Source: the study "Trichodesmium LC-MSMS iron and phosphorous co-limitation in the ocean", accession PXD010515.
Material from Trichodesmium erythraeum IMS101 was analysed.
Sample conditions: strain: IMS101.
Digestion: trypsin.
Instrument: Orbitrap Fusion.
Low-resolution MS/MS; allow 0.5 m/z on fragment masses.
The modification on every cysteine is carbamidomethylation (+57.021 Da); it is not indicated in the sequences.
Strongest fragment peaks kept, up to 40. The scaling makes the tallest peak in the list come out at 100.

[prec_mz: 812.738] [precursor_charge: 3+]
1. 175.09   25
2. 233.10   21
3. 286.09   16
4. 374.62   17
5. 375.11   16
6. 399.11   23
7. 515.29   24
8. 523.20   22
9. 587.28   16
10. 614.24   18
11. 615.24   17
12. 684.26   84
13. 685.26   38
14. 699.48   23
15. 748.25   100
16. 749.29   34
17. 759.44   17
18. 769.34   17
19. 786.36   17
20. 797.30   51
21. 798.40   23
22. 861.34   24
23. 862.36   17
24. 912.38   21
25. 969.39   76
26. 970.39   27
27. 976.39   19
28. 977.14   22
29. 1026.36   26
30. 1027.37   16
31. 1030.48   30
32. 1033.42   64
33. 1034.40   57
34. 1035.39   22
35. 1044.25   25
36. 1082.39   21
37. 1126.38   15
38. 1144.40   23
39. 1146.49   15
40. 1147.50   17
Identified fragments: 175.09 y1, 374.62 y6²⁺, 399.11 b4-H2O, 523.20 b9²⁺, 748.25 y6, 749.29 y6+i, 769.34 b7-H2O, 861.34 y7, 976.39 y8, 1026.36 b9-H2O, 1033.42 y9, 1044.25 b9, 1146.49 y10
Candidate peptides: {"ETGEIKEQEVFIGDLPLM(ox)TDR": "very likely"}
PTMs: oxidation on M18
Calculated mass: 2435.1890 Da
Intensity explained: 35%
Backbone bonds with an ion: 7 of 20
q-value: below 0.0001
Species: Trichodesmium erythraeum
Observed mass: 2435.192 Da